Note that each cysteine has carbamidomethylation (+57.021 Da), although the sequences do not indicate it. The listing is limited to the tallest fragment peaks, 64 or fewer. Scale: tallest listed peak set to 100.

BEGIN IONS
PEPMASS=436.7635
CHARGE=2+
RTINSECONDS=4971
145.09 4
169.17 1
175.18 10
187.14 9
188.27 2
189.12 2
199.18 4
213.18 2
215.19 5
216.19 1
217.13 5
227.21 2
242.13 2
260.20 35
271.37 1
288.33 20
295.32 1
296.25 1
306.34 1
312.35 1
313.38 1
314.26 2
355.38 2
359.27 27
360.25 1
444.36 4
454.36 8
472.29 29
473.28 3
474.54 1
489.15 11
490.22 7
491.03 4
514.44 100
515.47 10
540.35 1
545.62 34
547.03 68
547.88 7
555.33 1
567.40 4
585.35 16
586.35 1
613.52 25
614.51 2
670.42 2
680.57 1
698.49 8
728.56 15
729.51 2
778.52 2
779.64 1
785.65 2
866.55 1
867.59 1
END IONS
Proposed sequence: SGDVLLIR [99%]
Mass error: -0.3 ppm; Share of listed intensity explained: 63%; Protein: Uncharacterized protein (B9G79_04000, A0A1Z3N5P7); Protein positions: 182-189; Organism: Bdellovibrio bacteriovorus; Measured neutral mass: 871.512 Da; Order not shown by the fragments: none
Annotation: y1 = 175.18, y2 = 288.33, y4 = 514.44, y5 = 613.52, y6 = 728.56, y7 = 785.65, b2 = 145.09, b3 = 260.20, b4 = 359.27, b5 = 472.29, b6 = 585.35, b7 = 698.49, b5-H2O = 454.36, b6-H2O = 567.40, a5 = 444.36, a7 = 670.42, b4 13C = 360.25, b5 13C = 473.28, y4 13C = 515.47, b6 13C = 586.35, y5 13C = 614.51, y6 13C = 729.51

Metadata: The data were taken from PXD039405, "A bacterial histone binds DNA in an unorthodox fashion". Conditions of this sample: organism: Bdellovibrio bacteriovorus; material: cells; extract: sucrose gradient top fraction (soluble cytosolic proteins); method: LTQ Orbitrap Velos, CID, 120 min stepped gradient. The digestion used trypsin. For these spectra the fragmentation method was CID. Fragments were measured at unit resolution, so match them within 0.5 m/z.